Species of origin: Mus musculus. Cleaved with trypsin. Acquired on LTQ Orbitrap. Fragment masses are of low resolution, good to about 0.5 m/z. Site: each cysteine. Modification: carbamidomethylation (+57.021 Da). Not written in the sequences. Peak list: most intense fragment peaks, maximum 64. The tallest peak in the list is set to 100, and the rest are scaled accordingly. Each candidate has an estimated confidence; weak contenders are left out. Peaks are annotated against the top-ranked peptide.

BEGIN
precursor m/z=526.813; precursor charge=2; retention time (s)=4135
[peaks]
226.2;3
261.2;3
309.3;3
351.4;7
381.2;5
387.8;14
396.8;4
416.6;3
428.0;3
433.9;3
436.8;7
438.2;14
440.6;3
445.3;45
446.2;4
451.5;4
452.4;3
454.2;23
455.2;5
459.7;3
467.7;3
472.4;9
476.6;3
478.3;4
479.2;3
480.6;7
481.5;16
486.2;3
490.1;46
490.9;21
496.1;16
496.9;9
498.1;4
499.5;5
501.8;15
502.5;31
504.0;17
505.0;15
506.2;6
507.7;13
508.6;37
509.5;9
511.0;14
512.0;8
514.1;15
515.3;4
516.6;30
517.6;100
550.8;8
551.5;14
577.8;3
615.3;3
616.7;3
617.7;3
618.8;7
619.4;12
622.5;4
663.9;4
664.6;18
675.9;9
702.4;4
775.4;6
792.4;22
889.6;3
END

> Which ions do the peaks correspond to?
y3 +GIR[+6.0201]	351.4
y4 +S	438.2
y5 +L	551.5
y6 +L	664.6
y7 +Q	792.4
y8 +P	889.6
y8^2	445.3
b2 +YP	261.2
b4 +QL	502.5
b5 +L	615.3
b6 +S	702.4
y7-NH3	775.4
p-H2O^2	517.6

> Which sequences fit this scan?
{"YPQLLSGIR[+6.0201]": "99%"}

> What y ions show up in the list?
y3, y4, y5, y6, y7 and y8.

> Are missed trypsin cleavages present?
None present.

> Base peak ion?
Peak m/z 517.6 -> p-H2O^2: the whole peptide after loss of water.